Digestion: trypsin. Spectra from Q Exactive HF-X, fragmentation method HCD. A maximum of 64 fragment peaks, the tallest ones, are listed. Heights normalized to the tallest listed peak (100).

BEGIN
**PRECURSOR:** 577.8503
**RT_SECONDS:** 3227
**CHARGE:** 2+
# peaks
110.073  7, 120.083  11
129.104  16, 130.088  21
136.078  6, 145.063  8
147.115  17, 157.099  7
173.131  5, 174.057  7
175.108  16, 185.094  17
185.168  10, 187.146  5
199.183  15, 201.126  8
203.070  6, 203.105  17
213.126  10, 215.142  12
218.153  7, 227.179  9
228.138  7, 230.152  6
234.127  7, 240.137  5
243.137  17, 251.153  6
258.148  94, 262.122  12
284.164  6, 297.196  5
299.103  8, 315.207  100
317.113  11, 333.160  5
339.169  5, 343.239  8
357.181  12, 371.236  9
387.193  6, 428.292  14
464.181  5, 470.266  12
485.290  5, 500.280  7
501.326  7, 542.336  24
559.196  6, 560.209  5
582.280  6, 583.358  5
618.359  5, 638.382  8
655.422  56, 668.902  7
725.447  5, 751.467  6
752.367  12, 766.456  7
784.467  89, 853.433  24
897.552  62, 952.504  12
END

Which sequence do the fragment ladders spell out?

Precursor at m/z 577.8503 and 2+, hence neutral mass 1153.686 Da.

y series, read from the C-terminus, beginning at water plus a proton (19.018):
y1 147.115: +128.097 = K
y2 218.153: +71.038 = A
y3 315.207: +97.054 = P
y4 428.292: +113.085 = L/I
y5 542.336: +114.044 = N
y6 655.422: +113.086 = L/I
y7 784.467: +129.045 = E
y8 897.552: +113.085 = L/I
The whole peptide (MH+) lies 257.14 above the last y ion, matching perhaps E + K, or R + T (order unknown)

Stepping through the b ions from the N-terminus, beginning from a proton (1.007):
b2 145.063: +144.056 = perhaps G + S (order unknown)
b3 258.148: +113.085 = L/I
b4 371.236: +113.088 = L/I
b5 500.280: +129.044 = E

Together the steps give [gap 144.056]LLELNLPAK, with each open stretch written as its mass. L stands for leucine or isoleucine, which have the same mass.

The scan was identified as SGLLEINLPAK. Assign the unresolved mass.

144.056 = SG (calculated 144.053)
The peptide's calculated mass is 1153.671 Da.

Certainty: 0.99
Annotation: y1+ (147.115), y2+ (218.153), y3+ (315.207), y4+ (428.292), y5+ (542.336), y6+ (655.422), y7+ (784.467), y8+ (897.552), b2+ (145.063), b3+ (258.148), b4+ (371.236), b5+ (500.280), y1-H2O+ (129.104), y1-NH3+ (130.088), y2-NH3+ (201.126), y3-H2O+ (297.196), y7-H2O+ (766.456), b3-H2O+ (240.137), a3+ (230.152), a4+ (343.239), internal LL-CO (199.183), internal LE-CO (215.142), internal LL (227.179), internal IN (228.138), internal LE (243.137), internal EIN-H2O (339.169), internal EIN (357.181), internal LEIN (470.266)